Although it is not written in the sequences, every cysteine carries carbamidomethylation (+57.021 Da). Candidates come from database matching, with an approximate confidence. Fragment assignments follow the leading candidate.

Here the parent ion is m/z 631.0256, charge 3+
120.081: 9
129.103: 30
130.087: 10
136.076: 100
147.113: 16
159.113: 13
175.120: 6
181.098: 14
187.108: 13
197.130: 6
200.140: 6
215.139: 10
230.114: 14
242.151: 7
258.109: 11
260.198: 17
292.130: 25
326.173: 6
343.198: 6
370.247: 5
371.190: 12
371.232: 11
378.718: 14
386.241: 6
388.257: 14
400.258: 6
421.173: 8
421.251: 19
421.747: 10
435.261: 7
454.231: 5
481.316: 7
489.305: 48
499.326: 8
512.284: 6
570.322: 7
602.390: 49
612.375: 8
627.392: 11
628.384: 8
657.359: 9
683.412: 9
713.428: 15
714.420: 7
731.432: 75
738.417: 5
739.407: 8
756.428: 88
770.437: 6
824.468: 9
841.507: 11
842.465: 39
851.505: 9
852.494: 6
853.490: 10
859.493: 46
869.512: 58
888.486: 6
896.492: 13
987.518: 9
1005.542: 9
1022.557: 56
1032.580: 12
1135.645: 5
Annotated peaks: 136.076 (Imm-Y); 756.428 (b6); 731.432 (y6); 869.512 (b7); 1022.557 (y8); 602.390 (y5); 489.305 (y4); 859.493 (y7); 842.465 (y7-NH3); 129.103 (y1-H2O); 292.130 (internal YQ); 260.198 (y2); 147.113 (y1); 713.428 (y6-H2O); 378.718 (b6++); 230.114 (internal TQ); 388.257 (y3); 1032.580 (b8); 258.109 (internal QE); 371.232 (y3-NH3); 130.087 (y1-NH3); 215.139 (internal LT); 851.505 (b7-H2O); 739.407 (b6-NH3); 421.173 (internal YQE); 499.326 (b4); 242.151 (internal LQ); 481.316 (b4-H2O); 435.261 (b7++); 386.241 (b3); 343.198 (internal LTQ); 197.130 (internal LT-H2O); 738.417 (b6-H2O); 370.247 (y3-H2O); 1135.645 (y9)
Likeliest peptide: (ac)-KSKLQEIYQELTQLK (secure, 98%)
Elemental formula: C85H143N21O27
Monoisotopic mass: 1890.0462 Da
Error: +4.6 ppm
Intensity explained: 76%
Measured neutral mass: 1890.055 Da

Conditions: Organism of origin: Homo sapiens. Acquired with HCD fragmentation.